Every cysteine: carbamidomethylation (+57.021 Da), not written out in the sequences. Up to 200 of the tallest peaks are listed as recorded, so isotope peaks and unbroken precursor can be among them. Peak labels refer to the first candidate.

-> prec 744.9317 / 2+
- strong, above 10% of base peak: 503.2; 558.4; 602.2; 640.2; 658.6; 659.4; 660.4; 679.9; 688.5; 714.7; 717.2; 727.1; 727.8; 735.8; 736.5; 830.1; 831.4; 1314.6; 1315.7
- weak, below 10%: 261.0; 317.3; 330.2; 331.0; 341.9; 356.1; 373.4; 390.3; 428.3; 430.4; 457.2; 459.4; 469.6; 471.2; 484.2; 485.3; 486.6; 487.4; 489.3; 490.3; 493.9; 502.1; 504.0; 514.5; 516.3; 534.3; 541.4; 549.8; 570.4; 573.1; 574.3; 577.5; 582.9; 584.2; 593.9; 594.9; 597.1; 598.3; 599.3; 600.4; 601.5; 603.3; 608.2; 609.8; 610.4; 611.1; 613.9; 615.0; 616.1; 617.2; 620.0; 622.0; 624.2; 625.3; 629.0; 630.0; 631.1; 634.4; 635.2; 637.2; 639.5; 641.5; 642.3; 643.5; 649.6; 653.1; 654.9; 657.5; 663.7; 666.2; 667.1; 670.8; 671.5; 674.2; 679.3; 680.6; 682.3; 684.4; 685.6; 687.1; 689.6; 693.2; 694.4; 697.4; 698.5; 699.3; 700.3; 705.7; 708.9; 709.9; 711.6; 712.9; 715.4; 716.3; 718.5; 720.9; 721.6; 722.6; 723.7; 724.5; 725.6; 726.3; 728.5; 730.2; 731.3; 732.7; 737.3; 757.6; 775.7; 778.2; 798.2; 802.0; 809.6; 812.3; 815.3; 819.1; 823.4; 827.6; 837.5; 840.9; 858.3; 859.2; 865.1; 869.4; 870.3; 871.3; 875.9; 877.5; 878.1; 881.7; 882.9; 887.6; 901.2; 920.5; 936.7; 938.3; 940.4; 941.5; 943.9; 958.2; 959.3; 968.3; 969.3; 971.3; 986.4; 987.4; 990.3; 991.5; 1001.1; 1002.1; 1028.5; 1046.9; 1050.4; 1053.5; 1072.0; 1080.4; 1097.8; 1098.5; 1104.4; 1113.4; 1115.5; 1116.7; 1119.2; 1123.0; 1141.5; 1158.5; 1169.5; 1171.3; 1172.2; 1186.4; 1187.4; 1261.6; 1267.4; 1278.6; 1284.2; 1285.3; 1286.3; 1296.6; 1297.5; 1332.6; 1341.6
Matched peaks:
830.1: b7
659.4: y5
735.8: precursor-18^2+
688.5: y11^2+
602.2: b5
660.4: y5 isotope
1314.6: b11
558.4: y9^2+
1315.7: b11 isotope
640.2: y10^2+
503.2: b4
986.4: y8
715.4: b6
1115.5: y9
697.4: b6-18
356.1: b3-18
869.4: y7-18
1278.6: y10
603.3: b5 isotope
574.3: a5
987.4: y8 isotope
940.4: b8-18
331.0: y2
Ranked matches:
  IPYEVLDKISRR (almost certain, 99%)
Calculated mass: 1487.8460 Da
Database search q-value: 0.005
From protein: GMP synthase [glutamine-hydrolyzing] (guaA, A0A2T5IMV0)
Residues: 480-491
Precursor neutral mass: 1487.849 Da

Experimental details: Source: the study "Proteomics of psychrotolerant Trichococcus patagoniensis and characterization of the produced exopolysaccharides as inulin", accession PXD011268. The sample originates from Trichococcus patagoniensis. Conditions of this sample: strain: DSM 18806T; material: cells; treatment: growth at 30 °C; extract: French press lysate, in-gel tryptic digest; fraction: gel slice b. Protein cleavage by trypsin. Spectra were acquired by CID fragmentation; the instrument was LTQ Orbitrap. Fragment masses are of low resolution, good to about 0.5 m/z.